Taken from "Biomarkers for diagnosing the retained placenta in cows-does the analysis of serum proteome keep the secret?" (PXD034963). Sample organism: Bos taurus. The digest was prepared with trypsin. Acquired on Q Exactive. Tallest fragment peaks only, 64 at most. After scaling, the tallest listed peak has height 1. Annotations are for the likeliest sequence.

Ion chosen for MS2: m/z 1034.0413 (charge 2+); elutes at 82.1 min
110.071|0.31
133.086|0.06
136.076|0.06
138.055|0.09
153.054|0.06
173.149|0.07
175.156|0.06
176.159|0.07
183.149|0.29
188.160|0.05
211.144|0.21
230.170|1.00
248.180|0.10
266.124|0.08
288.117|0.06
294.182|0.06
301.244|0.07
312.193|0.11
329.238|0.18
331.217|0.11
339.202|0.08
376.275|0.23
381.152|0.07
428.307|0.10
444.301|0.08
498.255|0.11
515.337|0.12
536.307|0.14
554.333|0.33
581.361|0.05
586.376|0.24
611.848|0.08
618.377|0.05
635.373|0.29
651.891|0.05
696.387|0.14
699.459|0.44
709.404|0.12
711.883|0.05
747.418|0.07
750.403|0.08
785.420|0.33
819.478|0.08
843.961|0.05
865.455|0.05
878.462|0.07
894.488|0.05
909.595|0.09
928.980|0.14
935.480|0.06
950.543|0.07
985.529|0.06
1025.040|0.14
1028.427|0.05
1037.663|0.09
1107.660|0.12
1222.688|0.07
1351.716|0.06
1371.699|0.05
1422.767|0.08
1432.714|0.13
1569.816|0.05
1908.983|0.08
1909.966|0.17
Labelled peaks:
376.275 → y1
618.377 → y3
747.418 → y4
894.488 → y5
1371.699 → y9
331.217 → b1
444.301 → b2
581.361 → b3
696.387 → b4
1025.040 → p-H2O^2+
110.071 → Imm-H
230.170 → cleaved tag
Possible sequences:
1. (tmt)-TLHDAFC(cam)VFEQNK(tmt), near certain, 99%
Molecular formula: C87[13C]8H145N21[15N]2O26S
Calculated monoisotopic mass: 2066.0661 Da
Precursor mass error: +0.9 ppm
Share of listed intensity explained: 28%
Bonds covered: 8 of 12
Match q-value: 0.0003
Measured neutral mass: 2066.068 Da
Stretches of unproven order: A5-V8, Q11-N12